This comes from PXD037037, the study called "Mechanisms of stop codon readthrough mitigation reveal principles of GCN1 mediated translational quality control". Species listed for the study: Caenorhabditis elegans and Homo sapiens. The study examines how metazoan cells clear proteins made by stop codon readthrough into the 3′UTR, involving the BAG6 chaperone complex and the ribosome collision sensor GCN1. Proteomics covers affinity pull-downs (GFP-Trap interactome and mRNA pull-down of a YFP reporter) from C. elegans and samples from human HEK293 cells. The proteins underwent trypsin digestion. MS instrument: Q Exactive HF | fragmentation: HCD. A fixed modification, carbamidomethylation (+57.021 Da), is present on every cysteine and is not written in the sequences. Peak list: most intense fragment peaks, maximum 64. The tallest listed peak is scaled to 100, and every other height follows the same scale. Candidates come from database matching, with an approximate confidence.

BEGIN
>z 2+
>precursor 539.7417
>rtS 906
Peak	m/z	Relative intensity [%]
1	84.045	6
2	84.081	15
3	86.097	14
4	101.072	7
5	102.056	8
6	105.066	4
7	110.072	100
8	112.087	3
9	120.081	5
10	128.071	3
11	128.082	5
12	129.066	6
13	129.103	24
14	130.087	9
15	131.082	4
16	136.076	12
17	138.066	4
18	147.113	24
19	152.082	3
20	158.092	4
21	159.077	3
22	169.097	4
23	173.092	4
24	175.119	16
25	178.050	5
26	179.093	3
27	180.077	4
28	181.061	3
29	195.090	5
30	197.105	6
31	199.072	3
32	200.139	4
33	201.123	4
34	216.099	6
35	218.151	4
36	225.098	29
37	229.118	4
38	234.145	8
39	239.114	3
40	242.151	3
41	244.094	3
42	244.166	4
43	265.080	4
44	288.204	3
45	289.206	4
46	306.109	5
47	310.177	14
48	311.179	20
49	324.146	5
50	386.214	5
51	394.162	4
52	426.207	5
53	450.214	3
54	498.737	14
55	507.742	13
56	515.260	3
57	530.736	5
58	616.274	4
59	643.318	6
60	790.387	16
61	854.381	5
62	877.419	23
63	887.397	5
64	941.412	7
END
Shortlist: {"HSFQEAM[Oxidation]GR": "99%"}
Modifications: oxidation on M7 | Monoisotopic mass: 1077.4662 Da | Explained intensity: 48% | Cleavages seen: 4 of 8 | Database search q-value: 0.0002 | Source protein: Probable isocitrate dehydrogenase [NAD] subunit beta, mitochondrial (idhb-1, Q93353) | Stretches of unproven order: F3-E5, A6-G8
Annotation:
y1: 175.119
y4: 450.214
y7: 854.381
y8: 941.412
b2: 225.098
y1-NH3: 158.092
y4-CH4SO: 386.214
y5-CH4SO: 515.260
y6-CH4SO: 643.318
y7-CH4SO: 790.387
y8-CH4SO: 877.419
a2: 197.105
precursor-CH4SO^2+: 507.742
precursor-H2O^2+: 530.736
E-H2O immonium: 84.045
Q immonium: 101.072
E immonium: 102.056
H immonium: 110.072
R-NH3 immonium: 112.087
F immonium: 120.081